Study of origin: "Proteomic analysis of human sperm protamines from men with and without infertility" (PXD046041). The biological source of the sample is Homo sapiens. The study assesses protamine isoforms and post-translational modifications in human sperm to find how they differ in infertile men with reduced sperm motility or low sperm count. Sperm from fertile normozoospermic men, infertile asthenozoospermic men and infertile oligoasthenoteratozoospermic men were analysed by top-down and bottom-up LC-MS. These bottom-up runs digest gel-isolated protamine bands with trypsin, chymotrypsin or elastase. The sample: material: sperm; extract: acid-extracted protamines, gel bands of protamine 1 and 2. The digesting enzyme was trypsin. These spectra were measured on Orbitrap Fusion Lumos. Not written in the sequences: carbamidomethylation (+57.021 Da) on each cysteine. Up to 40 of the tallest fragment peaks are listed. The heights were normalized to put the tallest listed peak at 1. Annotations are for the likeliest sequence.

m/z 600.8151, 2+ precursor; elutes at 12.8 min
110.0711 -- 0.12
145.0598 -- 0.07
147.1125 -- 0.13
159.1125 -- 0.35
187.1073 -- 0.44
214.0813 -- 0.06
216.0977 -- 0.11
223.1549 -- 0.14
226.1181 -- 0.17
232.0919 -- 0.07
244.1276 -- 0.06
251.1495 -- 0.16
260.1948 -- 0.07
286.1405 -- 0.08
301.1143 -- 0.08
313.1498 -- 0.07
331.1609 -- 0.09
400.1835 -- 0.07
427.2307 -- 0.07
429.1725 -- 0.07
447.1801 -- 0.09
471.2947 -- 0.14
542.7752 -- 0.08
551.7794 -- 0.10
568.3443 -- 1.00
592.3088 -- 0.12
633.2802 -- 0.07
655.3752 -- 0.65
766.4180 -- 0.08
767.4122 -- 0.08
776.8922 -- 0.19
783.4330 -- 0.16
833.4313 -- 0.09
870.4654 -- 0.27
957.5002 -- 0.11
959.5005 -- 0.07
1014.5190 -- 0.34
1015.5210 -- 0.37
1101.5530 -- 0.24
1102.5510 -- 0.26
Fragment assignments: 145.0598 (internal SG); 147.1125 (y1); 159.1125 (a2); 187.1073 (b2); 214.0813 (internal SGS-H2O); 216.0977 (internal SQ); 226.1181 (b3-H2O); 232.0919 (internal SGS); 244.1276 (b3); 260.1948 (y2); 313.1498 (b4-H2O); 331.1609 (b4); 400.1835 (b5-H2O); 471.2947 (y4); 568.3443 (y5); 633.2802 (b7); 655.3752 (y6); 783.4330 (y7); 870.4654 (y8); 957.5002 (y9); 1014.5190 (y10); 1015.5210 (y10 isotope); 1101.5530 (y11); 1102.5510 (y11 isotope)
Sequence: VSGSSQSPPNLK (firm)
Molecular formula: C50H85N15O19; Theoretical neutral mass: 1199.6146 Da; Matched intensity: 77%; Bonds covered: 10 of 11; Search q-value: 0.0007; Protein: A-kinase anchor protein 3 (AKAP3, O75969); Location: 202-213; Species: Homo sapiens; Neutral mass: 1199.616 Da; Order taken from the database: P9-N10